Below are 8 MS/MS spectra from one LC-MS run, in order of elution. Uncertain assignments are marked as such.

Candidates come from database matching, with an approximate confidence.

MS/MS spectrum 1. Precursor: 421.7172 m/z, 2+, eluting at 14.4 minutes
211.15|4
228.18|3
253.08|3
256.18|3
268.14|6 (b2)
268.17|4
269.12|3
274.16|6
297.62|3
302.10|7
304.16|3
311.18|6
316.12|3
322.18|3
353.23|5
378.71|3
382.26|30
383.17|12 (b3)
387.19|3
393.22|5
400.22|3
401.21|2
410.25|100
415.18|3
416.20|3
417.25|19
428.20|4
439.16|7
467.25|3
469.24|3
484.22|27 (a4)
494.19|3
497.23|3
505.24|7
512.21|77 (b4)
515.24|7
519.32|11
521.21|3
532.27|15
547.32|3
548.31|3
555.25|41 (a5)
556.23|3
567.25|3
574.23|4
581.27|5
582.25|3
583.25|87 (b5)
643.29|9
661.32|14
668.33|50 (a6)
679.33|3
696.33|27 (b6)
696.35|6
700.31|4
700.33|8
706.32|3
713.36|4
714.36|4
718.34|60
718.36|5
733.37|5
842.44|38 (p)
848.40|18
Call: (pyro)-QRDEALK
Confidence: 75%
Other possibilities: none in contention
Further peaks fit a co-eluting peptide: RVPGHGEDLER (3+, m/z 422.22): 256.18 b2, 304.16 y2, 410.25 b4, 417.25 y3, 532.27 y4, 718.34 y6, 733.37 b7, 848.40 b8

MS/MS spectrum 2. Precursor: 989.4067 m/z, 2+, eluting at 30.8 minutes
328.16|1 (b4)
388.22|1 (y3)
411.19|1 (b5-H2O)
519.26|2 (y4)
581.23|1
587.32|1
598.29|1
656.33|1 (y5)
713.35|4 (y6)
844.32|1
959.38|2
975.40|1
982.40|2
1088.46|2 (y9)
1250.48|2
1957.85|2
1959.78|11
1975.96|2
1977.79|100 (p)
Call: GGVNTWDC(cam)DEMGHMNVR
Confidence: 90%
Other possibilities: none in contention
Explained intensity: 81%; Bonds covered: 6 of 16; Order not fixed by the main ion series: G1-N4, T5-C8, D9-M11, N15-R17

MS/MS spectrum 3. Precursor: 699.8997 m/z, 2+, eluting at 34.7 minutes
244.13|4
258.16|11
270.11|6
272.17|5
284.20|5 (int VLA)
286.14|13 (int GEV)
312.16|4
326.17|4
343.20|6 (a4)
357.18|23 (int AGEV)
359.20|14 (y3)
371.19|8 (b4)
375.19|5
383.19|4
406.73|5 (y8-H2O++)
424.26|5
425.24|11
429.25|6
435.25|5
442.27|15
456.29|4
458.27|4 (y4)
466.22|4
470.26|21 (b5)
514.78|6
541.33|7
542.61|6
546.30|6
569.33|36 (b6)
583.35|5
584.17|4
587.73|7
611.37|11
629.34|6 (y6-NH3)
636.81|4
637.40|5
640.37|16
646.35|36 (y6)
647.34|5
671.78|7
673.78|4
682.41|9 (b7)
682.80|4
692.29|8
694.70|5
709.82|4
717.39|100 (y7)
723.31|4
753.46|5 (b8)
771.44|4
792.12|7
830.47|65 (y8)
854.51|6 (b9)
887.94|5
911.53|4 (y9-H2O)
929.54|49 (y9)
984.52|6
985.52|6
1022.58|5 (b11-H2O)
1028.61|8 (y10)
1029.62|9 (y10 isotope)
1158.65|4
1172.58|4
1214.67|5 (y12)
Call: LAGEVVLATSVPSR
Confidence: 99%
Other possibilities: none in contention
Explained intensity: 64%; Bonds covered: 9 of 13; Order not fixed by the main ion series: L1-A2, G3-E4, P12-R14

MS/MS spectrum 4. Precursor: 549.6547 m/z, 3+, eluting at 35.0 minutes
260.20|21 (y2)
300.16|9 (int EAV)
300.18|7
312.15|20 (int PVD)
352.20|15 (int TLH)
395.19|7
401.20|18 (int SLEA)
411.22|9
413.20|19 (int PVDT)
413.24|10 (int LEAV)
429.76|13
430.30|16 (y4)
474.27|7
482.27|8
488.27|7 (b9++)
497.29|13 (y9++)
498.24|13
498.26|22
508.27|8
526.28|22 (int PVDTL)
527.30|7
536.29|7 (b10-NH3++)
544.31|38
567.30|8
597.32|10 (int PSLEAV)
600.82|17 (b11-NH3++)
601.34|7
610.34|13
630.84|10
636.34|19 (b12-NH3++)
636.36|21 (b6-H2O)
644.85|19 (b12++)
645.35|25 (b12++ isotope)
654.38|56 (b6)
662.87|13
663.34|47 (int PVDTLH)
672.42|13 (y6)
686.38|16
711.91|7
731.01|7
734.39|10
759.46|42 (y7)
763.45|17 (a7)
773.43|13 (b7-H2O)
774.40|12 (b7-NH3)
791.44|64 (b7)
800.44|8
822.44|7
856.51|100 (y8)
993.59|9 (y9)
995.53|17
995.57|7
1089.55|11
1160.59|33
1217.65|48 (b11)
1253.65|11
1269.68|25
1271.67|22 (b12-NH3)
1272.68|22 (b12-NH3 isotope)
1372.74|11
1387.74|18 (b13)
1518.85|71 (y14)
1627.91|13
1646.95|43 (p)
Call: KPVDTLHPSLEAVLK
Confidence: 99%
Other possibilities: none in contention
Explained intensity: 70%; Bonds covered: 8 of 14; Order not fixed by the main ion series: P2-L6, L10-E11, L14-K15

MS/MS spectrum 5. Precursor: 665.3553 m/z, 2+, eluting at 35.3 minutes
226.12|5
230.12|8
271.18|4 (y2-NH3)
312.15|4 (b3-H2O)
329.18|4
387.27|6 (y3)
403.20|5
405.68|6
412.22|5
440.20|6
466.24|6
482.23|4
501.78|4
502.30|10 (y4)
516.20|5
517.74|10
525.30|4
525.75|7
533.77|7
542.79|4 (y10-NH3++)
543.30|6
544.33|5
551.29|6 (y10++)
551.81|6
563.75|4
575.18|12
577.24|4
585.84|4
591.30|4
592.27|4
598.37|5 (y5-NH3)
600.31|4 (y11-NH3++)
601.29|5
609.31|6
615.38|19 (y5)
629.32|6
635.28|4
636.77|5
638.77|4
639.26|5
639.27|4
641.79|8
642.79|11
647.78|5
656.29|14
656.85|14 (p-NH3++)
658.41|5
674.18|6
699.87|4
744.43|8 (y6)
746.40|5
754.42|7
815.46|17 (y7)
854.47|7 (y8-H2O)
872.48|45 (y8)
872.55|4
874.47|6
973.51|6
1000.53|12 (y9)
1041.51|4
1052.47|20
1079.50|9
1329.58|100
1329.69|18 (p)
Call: IDTQGAELDVLR
Confidence: 99%
Other possibilities: none in contention
Explained intensity: 32%; Bonds covered: 8 of 11; Order not fixed by the main ion series: I1-D2, V10-R12

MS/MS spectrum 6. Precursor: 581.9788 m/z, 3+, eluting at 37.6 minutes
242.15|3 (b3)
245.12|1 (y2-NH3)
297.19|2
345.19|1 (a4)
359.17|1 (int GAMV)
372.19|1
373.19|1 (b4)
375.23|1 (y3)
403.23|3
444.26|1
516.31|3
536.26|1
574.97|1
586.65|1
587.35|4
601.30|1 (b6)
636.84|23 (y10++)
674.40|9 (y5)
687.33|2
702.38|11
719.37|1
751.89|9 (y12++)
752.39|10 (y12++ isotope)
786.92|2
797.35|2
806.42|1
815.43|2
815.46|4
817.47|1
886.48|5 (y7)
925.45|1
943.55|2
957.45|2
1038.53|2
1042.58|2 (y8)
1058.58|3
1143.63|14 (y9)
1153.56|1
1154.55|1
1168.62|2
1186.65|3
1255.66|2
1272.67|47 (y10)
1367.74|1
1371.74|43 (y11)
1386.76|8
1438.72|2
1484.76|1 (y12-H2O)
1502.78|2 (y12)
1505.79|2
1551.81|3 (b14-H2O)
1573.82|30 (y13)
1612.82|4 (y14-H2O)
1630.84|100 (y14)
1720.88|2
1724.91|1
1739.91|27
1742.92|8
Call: IGAMVETRPDWLISR
Confidence: 99%
Other possibilities: none in contention
Explained intensity: 73%; Bonds covered: 10 of 14; Order not fixed by the main ion series: P9-D10, W11-L12, I13-R15

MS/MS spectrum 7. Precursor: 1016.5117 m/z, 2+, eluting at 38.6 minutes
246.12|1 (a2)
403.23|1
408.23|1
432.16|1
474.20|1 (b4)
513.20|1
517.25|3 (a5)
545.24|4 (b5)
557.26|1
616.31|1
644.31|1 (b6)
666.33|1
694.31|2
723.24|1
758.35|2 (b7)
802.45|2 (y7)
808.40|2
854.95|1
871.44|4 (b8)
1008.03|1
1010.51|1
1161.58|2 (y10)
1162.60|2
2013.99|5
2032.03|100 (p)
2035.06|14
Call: C(cam)IEAAVNLPFDEGLKAER
Confidence: 90%
Other possibilities: none in contention
Explained intensity: 76%; Bonds covered: 6 of 17; Order not fixed by the main ion series: C1-A4, P9-D11, E12-R18

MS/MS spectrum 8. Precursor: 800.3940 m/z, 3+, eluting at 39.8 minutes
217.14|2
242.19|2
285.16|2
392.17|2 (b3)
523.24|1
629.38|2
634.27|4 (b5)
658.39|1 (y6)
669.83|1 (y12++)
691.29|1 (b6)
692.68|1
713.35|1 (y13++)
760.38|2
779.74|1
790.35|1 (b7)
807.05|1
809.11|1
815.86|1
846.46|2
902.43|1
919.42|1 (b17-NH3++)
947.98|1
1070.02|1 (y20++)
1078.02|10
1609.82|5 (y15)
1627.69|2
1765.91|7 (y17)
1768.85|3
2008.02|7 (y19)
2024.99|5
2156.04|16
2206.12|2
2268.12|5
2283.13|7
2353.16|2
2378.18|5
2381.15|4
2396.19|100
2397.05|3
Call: M(ox)LMNQGVIASHDGEEILEGLAR
Confidence: 55%
Other possibilities: MLM(ox)NQGVIASHDGEEILEGLAR (35%)

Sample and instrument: The sample was sourced from Caulobacter vibrioides NA1000. Enzyme used for proteolysis: trypsin. The instrument was timsTOF Pro.